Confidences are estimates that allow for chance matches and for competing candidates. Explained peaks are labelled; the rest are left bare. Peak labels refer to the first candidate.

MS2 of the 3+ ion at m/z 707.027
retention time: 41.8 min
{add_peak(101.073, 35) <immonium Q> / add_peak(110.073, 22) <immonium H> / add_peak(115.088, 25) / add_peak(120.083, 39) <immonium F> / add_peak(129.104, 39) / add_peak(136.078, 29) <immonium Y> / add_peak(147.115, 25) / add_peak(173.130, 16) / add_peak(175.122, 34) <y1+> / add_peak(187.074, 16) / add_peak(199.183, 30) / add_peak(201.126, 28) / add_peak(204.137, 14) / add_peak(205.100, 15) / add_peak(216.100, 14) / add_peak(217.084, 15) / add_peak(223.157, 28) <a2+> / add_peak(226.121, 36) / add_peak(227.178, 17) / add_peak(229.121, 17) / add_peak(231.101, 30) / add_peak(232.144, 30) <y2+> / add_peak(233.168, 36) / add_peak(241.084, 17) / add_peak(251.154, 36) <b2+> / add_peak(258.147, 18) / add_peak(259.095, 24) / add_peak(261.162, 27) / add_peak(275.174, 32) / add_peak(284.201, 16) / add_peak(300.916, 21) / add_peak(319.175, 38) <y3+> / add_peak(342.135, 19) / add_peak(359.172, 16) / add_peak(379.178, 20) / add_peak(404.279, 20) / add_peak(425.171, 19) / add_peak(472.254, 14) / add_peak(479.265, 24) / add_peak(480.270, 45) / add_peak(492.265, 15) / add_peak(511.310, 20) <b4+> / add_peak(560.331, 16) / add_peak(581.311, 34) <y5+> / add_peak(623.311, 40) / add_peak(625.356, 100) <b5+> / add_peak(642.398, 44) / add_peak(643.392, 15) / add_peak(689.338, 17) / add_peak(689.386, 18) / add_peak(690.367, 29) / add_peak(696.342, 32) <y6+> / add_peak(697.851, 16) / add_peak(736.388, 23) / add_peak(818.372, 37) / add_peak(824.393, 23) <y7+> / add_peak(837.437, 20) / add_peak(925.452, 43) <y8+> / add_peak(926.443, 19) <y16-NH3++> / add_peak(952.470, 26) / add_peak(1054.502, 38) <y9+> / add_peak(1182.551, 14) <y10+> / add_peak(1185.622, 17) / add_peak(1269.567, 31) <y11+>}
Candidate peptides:
- HIFLNPQSQETQDYVSGR (confidence 90%)
Mods: none; Matched intensity: 38%; Bond coverage: 13 of 17; Measured neutral mass: 2118.059 Da; Order not shown by the fragments: H1-I2, F3-L4, P6-Q7, Y14-V15

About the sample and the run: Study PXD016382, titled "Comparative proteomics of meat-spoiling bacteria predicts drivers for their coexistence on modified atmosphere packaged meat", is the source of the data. Protease used: trypsin. Data were collected with HCD fragmentation on Q Exactive HF-X.